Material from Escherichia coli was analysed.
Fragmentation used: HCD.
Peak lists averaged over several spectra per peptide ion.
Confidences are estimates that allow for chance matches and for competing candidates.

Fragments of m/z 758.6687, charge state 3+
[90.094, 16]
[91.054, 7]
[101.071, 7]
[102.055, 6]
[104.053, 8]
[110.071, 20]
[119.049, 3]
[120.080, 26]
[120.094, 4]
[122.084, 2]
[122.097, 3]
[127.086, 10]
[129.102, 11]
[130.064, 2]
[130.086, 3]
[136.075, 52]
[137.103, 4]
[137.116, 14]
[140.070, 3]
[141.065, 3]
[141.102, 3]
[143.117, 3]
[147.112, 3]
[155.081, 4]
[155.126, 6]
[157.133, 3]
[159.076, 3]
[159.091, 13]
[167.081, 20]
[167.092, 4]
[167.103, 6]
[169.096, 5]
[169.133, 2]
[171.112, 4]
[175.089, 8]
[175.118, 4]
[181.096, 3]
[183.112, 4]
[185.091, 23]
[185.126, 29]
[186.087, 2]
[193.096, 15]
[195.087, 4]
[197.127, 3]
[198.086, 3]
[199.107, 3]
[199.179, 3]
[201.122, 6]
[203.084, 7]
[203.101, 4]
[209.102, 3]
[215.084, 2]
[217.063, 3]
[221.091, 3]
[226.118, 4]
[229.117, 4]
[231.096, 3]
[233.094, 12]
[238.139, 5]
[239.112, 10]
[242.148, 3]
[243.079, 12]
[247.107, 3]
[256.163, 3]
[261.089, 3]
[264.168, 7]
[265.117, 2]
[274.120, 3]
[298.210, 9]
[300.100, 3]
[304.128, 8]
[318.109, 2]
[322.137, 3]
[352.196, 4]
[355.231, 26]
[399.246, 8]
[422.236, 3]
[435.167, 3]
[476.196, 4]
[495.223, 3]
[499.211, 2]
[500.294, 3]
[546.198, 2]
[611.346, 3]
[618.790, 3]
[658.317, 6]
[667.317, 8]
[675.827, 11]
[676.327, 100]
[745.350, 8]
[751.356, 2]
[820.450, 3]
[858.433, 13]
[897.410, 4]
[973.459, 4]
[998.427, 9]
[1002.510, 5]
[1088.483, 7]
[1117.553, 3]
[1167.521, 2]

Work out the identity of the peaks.
185.13: y(1) +R(+10)
256.16: y(2) +A
355.23: y(3) +V
658.32: y(6) +GMD
745.35: y(7) +S
858.43: y(8) +L
973.46: y(9) +D
1088.48: y(10) +D
676.33: y(12)++ +PR(+10)
897.41: y(16)++
261.09: b(2) +EM
318.11: b(3) +G
618.79: y(11)-H2O++
667.32: y(12)-H2O++
243.08: b(2)-H2O
300.10: b(3)-H2O
102.06: a(1)
233.09: a(2)
143.12: internal VA-CO
171.11: internal VA
183.11: internal LS-H2O
193.10: internal GY-CO
201.12: internal LS
203.10: internal TE-CO
221.09: internal GY
229.12: internal DL
231.10: internal TE
247.11: internal YT-H2O
264.17: internal PR(+10)
265.12: internal YT
304.13: internal GYT-H2O
322.14: internal GYT
104.05: immonium M
136.08: immonium Y

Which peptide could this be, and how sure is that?
EMGYTEPDPR(+10)DDLSGMDVAR(+10) - 99%

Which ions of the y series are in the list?
y1, y2, y3, y6, y7, y8, y9, y10, y12 and y16.

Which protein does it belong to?
Bifunctional aspartokinase/homoserine dehydrogenase 1 (thrA, P00561), residues 662 to 681.

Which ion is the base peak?
At m/z 676.327: y(12)++, corresponding to the last 12 residues (PRDDLSGMDVAR), charge 2+.

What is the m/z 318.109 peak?
Identity of m/z 318.109: b(3) - the first 3 residues (EMG), charge 1+.